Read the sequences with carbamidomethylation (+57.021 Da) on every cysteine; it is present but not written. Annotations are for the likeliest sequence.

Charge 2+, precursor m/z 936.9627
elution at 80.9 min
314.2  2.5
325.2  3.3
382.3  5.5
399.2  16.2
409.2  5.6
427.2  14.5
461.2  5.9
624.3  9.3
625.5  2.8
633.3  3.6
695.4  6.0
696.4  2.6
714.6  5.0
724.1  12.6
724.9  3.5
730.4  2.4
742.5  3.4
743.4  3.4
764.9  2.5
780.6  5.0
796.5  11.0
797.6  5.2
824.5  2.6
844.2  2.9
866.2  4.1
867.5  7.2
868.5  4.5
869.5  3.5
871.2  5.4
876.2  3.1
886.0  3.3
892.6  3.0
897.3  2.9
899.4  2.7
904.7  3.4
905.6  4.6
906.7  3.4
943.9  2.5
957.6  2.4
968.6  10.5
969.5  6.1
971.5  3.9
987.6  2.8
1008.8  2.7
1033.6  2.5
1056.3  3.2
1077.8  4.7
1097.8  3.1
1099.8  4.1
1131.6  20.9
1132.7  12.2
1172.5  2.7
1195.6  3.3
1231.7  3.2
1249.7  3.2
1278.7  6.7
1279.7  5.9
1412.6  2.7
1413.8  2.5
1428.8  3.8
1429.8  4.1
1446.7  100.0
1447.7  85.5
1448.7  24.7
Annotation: {"314.2": "b5", "399.2": "a6", "409.2": "b6-H2O", "427.2": "b6", "461.2": "y4", "624.3": "y5", "625.5": "y5 13C", "695.4": "y6", "696.4": "y6 13C", "724.1": "y13++", "742.5": "b9", "796.5": "y7", "797.6": "y7 13C", "867.5": "y8", "868.5": "y8 13C", "905.6": "b10", "906.7": "b10 13C", "968.6": "y9", "969.5": "y9 13C", "1131.6": "y10", "1132.7": "y10 13C", "1231.7": "b14-H2O", "1249.7": "b14", "1278.7": "y11", "1279.7": "y11 13C", "1412.6": "b15", "1413.8": "b15 13C", "1428.8": "y13-H2O", "1429.8": "y13-NH3", "1446.7": "y13", "1447.7": "y13 13C"}
Match: AGGAGIPAFYTATAYGTQR (confidence 0.99)
Modified residues: none | Formula: C84H125N23O26 | Bonds covered: 10 of 18 | Stretches of unproven order: A1-G5, P7-A8, G16-R19

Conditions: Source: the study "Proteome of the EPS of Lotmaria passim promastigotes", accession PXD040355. The study characterises the protein composition of extracellular polymeric substances (EPS) with extracellular vesicles secreted by promastigotes of the honeybee trypanosomatid parasite Lotmaria passim. EPS from late-log cultures was collected by ultracentrifugation and profiled by LC-MS/MS, and the protein list was compared with published vesicle proteomes of other trypanosomatids. The sample: organism: Lotmaria passim; material: extracellular polymeric substances with extracellular vesicles from promastigotes; time: late-log phase; extract: 100,000 x g ultracentrifugation pellet, in-gel trypsin digest. Proteolytic enzyme: trypsin. Acquisition details: instrument LTQ Orbitrap Velos, fragmentation CID. Fragment m/z values are accurate only to about 0.5.